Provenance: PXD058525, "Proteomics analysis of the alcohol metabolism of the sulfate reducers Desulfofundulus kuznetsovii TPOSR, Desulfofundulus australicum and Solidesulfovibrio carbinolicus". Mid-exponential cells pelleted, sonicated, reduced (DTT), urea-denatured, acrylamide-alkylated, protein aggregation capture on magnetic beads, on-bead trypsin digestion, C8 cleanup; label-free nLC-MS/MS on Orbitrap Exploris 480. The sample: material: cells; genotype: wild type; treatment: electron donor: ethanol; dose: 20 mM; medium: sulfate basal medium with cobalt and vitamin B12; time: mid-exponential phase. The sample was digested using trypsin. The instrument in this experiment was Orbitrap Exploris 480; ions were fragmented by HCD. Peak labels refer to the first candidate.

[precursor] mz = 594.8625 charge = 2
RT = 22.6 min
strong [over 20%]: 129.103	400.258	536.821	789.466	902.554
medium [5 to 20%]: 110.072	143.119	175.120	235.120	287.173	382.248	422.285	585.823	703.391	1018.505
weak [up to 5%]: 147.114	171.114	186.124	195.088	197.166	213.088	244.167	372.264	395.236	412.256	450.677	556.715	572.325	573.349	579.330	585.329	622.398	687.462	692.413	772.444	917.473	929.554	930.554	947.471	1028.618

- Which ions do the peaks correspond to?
  143.119 -> int(IG-CO), 171.114 -> int(IG), 175.120 -> y(1), 186.124 -> int(GK), 287.173 -> b(3), 372.264 -> a(4), 382.248 -> b(4)-H2O, 395.236 -> y(7)++, 400.258 -> b(4), 579.330 -> y(5), 692.413 -> y(6), 772.444 -> y(7)-NH3, 789.466 -> y(7), 902.554 -> y(8)

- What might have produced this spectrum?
  TGKLPIGTFVR (confidence 0.99)

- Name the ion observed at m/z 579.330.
  The m/z 579.330 peak is y(5), meaning the last 5 residues (GTFVR), charge 1+.

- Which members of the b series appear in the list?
  b3 and b4.

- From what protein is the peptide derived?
  2-oxoacid:ferredoxin oxidoreductase subunit beta (C3Y92_08660, A0A4V0YQS2, Solidesulfovibrio carbinolicus), residues 243 to 253.